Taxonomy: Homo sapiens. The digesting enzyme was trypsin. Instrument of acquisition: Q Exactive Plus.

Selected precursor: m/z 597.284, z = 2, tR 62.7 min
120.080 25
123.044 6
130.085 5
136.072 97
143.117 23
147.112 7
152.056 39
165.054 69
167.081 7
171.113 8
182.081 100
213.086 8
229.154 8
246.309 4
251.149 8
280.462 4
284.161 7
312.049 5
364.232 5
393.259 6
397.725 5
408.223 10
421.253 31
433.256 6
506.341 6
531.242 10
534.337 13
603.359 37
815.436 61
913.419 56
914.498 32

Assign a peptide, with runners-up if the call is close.
GILHLS(+79.97)PDVY - firm, 99%

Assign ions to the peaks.
182.081: y1
171.113: b2
421.253: b4
534.337: b5
913.419: b8
603.359: b6-H3PO4
815.436: b8-H3PO4
408.223: b8-H3PO4(2+)
914.498: b9-H3PO4
143.117: a2
393.259: a4
506.341: a5
213.086: internal PD
251.149: internal LH
364.232: internal ILH

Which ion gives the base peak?
At m/z 182.081 the ion is y1, which denotes the last residue (Y), charge 1+.

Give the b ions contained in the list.
b2, b4, b5 and b8.

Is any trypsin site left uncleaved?
It has none.